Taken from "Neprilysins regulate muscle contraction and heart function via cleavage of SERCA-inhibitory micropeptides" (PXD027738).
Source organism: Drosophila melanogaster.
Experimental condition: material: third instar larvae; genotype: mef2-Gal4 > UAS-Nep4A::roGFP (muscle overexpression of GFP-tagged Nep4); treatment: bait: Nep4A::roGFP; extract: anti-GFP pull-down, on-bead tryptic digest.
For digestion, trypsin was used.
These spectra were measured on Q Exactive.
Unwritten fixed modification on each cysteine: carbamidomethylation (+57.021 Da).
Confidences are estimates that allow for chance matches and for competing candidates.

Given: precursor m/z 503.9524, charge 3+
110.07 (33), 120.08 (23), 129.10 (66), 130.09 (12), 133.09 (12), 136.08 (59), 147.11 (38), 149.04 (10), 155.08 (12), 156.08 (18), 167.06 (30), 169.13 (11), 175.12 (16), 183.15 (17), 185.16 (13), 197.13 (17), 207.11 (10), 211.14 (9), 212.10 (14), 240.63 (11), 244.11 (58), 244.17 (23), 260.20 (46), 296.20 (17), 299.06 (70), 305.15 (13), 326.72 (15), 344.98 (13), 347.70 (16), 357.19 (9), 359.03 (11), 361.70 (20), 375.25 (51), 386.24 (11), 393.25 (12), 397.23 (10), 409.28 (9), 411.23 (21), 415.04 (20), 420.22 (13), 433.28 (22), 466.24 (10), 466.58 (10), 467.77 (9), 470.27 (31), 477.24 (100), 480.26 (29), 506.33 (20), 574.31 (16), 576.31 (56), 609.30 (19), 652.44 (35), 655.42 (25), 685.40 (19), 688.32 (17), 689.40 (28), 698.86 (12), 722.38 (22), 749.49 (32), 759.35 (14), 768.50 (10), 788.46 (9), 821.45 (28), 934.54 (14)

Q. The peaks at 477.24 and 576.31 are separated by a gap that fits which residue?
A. The difference is 99.07, which corresponds to valine (V), residue mass 99.07.

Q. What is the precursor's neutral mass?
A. The m/z less the proton mass (1.00728), all multiplied by 3, is 1508.835 Da.

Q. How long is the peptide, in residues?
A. It contains 14 residues.

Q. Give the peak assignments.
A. 477.24 is y5, 576.31 is y6, 110.07 is imm(H), 480.26 is b4, 821.45 is b7, 722.38 is b6, 411.23 is b7²⁺, 361.70 is b6²⁺, 609.30 is b5, 175.12 is y1, 934.54 is b8, 305.15 is b5²⁺, 420.22 is y4, 240.63 is b4²⁺, 788.46 is y8, 467.77 is b8²⁺

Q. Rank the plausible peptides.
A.
1) KDVHEIVLVGGSTR (confidence 99%)

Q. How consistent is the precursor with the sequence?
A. Error in ppm: +2.8 (calculated m/z 503.9510).

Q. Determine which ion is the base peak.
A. m/z 477.24 is assigned as y5, that is, the last 5 residues (GGSTR), charge 1+.

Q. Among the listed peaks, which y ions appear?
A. y1, y4, y5, y6 and y8.

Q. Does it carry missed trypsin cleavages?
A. 1, on the C-terminal side of K1.